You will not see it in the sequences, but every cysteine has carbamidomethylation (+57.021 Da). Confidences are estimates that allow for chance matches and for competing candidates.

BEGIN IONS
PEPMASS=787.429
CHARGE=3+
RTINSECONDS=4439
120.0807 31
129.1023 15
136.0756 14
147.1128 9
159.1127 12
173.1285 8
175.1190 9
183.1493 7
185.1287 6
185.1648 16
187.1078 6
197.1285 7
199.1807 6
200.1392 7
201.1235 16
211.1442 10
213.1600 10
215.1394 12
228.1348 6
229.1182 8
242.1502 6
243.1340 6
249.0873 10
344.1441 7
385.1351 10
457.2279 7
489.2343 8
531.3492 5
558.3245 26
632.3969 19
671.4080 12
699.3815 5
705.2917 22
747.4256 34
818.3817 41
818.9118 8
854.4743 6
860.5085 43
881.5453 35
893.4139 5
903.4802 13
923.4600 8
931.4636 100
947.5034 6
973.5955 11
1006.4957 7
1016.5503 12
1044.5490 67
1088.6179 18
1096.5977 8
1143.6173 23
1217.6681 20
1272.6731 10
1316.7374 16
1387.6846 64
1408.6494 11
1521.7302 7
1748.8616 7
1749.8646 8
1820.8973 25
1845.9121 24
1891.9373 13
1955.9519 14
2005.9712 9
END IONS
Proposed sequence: SVEDHHILIVEDIIDTGLTLK (high)
Modifications: none; Cleavages seen: 13 of 20; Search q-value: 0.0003
Labelled peaks: 931.4636 (b8); 1044.5490 (b9); 1387.6846 (b12); 860.5085 (y8); 818.3817 (b7); 747.4256 (y7); 1143.6173 (b10); 705.2917 (b6); 1217.6681 (y11); 632.3969 (y6); 1088.6179 (y10); 1316.7374 (y12); 185.1648 (internal IV-CO); 201.1235 (internal VE-CO); 129.1023 (y1-H2O); 1016.5503 (a9); 215.1394 (internal LT); 159.1127 (a2); 973.5955 (y9); 1272.6731 (b11); 213.1600 (internal IV); 147.1128 (y1); 229.1182 (internal VE); 457.2279 (b8-H2O²⁺); 344.1441 (b6-H2O²⁺); 197.1285 (internal LT-H2O); 187.1078 (b2); 531.3492 (y5)

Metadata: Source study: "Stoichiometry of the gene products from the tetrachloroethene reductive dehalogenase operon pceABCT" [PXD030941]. The digestion used trypsin. Analysis was carried out on Orbitrap Exploris 480.